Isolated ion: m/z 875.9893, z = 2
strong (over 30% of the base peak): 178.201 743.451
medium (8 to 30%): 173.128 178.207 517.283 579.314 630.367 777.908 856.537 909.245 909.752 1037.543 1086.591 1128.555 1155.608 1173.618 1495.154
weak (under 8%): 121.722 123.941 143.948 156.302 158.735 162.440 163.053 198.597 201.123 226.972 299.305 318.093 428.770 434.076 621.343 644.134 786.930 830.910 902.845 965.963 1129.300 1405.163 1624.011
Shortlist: none found

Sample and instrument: Derived from Mus musculus. Conditions of this sample: run type: fraction series; material: liver; genotype: Hlcs floxed; time: 24 h fasted; tmt mix: eGFP-injected control and iCre-injected Hlcs liver knockout; fraction: 4. Protease for the digest: trypsin. The instrument was Orbitrap Fusion Lumos, and the fragmentation method was HCD.